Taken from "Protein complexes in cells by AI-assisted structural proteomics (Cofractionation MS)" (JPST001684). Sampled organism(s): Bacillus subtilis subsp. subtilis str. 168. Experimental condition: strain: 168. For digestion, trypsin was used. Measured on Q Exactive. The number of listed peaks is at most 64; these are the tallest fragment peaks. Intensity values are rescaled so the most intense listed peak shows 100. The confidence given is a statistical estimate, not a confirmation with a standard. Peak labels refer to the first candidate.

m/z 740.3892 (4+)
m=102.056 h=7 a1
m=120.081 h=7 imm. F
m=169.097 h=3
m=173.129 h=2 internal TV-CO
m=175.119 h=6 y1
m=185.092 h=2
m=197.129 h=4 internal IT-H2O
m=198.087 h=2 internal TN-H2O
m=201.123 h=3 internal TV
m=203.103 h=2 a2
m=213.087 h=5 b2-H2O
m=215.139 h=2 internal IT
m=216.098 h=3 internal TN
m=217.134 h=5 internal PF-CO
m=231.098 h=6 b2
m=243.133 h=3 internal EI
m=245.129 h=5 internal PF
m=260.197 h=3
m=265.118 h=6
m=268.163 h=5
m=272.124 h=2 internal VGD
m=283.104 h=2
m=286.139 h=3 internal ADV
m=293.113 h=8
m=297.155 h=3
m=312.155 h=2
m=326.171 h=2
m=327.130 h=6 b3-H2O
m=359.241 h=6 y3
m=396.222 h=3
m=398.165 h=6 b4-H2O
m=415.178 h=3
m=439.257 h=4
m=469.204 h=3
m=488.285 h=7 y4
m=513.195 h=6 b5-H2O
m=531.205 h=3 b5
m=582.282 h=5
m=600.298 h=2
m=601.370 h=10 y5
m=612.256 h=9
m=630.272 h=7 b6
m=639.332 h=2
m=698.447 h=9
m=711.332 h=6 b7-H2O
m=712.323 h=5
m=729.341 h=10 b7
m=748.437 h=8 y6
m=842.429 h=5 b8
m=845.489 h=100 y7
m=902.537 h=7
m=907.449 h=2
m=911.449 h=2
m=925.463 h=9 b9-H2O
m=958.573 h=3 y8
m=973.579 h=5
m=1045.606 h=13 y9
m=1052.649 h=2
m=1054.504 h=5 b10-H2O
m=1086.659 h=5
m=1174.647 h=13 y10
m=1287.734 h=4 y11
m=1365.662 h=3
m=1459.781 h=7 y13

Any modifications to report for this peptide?
None to report.

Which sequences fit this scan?
ETNADVVITEIGGTVGDIESLPFLEAIR
Match confidence: 0.99
Next best: n/a

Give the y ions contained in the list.
y1, y3, y4, y5, y6, y7, y8, y9, y10, y11 and y13.

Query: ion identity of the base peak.
Peak m/z 845.489 -> y7: the last 7 residues (PFLEAIR), charge 1+.